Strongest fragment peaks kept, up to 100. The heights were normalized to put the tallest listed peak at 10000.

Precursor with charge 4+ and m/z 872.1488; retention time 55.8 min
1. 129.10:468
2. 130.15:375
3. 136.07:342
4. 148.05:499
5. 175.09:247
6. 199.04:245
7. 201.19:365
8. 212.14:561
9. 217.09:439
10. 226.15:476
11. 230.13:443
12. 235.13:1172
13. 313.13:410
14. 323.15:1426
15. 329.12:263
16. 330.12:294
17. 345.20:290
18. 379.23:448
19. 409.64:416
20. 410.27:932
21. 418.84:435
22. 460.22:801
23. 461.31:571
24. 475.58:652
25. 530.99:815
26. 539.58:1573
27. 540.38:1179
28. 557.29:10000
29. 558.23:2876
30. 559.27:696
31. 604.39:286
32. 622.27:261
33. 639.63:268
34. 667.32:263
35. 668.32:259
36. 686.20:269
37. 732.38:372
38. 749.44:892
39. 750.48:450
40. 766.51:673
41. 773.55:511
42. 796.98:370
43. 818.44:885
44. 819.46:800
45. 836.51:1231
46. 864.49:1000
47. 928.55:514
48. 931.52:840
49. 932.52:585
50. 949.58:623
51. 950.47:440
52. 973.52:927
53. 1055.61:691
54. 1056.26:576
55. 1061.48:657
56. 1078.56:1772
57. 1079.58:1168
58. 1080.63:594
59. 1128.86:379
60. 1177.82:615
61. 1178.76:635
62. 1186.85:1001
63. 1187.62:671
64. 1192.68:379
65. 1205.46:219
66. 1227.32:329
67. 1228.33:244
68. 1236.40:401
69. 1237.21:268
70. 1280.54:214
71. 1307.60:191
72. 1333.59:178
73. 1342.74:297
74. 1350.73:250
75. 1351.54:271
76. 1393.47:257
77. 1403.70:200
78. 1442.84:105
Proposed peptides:
1. QLHIEGASLELSDDDTESKTSDVNDTQPPQSE	near certain, 99%
Chemical formula: C142H225N39O63; Theoretical neutral mass: 3484.5601 Da; Precursor error: +1.7 ppm; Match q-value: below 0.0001; Protein: Myosin-10 (Myh10, Q61879); Position in protein: 1945-1976; Organism: Mus musculus; Neutral mass: 3484.566 Da
Fragment annotation: 148.05 -> y1; 217.09 -> y2-H2O; 235.13 -> y2; 345.20 -> y3-H2O; 379.23 -> b3; 418.84 -> b8++; 460.22 -> y4; 530.99 -> b10-H2O++; 557.29 -> y5; 558.23 -> y5 M+1; 604.39 -> b5-NH3; 667.32 -> y6-H2O; 732.38 -> b7-NH3; 749.44 -> b7; 750.48 -> b7 M+1; 818.44 -> b8-H2O; 836.51 -> b8; 931.52 -> b9-H2O; 949.58 -> b9; 950.47 -> b9 M+1; 1078.56 -> b10; 1079.58 -> b10 M+1; 1186.85 -> b22++; 1350.73 -> b25++

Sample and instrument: Material from Mus musculus was analysed. Sample details: strain: TX1072 female embryonic stem cell line or derived clone; material: embryonic stem cell nuclear extract; extract: anti-FLAG immunoprecipitation, on-bead digest. Protease used: trypsin. Spectra from Orbitrap Fusion, fragmentation method HCD. Low-resolution MS/MS; allow 0.5 m/z on fragment masses.